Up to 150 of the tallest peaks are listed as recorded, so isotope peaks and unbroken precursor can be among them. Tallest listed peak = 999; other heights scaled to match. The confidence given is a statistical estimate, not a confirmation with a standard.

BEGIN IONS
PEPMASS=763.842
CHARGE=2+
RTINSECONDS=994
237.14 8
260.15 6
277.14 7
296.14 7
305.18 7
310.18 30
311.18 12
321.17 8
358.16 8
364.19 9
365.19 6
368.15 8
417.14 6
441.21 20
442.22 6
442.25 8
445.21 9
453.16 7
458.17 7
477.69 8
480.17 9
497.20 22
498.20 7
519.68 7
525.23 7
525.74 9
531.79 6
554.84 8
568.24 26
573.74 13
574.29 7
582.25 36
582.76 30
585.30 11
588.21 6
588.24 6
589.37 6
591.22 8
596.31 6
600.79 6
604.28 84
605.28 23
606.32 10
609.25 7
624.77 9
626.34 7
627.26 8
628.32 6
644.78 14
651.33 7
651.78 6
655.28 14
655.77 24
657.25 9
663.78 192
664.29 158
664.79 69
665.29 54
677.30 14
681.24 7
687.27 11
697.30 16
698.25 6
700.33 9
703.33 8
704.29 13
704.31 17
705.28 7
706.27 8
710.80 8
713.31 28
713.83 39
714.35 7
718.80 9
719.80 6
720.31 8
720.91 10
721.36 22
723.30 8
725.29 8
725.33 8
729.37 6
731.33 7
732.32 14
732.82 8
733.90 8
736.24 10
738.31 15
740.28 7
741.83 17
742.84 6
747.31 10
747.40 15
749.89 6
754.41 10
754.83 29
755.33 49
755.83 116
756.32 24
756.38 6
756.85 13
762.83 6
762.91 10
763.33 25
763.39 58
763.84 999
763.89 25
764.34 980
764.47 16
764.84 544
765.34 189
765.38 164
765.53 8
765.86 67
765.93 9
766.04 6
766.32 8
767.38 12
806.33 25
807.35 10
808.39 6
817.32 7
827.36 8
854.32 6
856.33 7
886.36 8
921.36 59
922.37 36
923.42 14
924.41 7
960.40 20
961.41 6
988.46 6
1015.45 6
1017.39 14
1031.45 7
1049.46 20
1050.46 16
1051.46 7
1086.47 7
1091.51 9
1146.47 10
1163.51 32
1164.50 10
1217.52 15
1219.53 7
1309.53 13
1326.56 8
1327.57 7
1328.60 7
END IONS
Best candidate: TVYNKDSDYMYK - 99%
Modifications: none
Theoretical neutral mass: 1525.6759 Da
Matched intensity: 74%
Bonds covered: 10 of 11
Ion assignments:
y2 310.18
y3 441.21
y4 604.28
y6 806.33
y7 921.36
y8 1049.46
y8(2+) 525.23
y9 1163.51
y9(2+) 582.25
y10 1326.56
y10(2+) 663.78
y11(2+) 713.31
b3 364.19
b5 606.32
b6 721.36
b7 808.39
b8 923.42
b9 1086.47
b10 1217.52
b10(2+) 609.25
y8-18 1031.45
y9-17 1146.47
y9-17(2+) 573.74
y10-17 1309.53
y10-17(2+) 655.28
y11-18(2+) 704.31
b6-18 703.33
parent-18(2+) 754.83
parent-17(2+) 755.33
parent(2+) 763.84
int YMY 458.17
y2 13C 311.18
y3 13C 442.22
y8(2+) 13C 525.74
y9(2+) 13C 582.76
y4 13C 605.28
y10(2+) 13C 664.29
y10(2+) 13C2 664.79
y10(2+) 13C3 665.29
parent(2+) 13C 764.34
parent(2+) 13C2 764.84
parent(2+) 13C3 765.34
y7 13C 922.37
y8 13C 1050.46
y10 13C 1327.57

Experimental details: The sample was taken from Flavobacterium sp. F52. Sample details: strain: DSM2064 (UW101); material: whole cells; medium: minimal A medium with xyloglucan. Digestion was done with trypsin. Instrument: Orbitrap Fusion.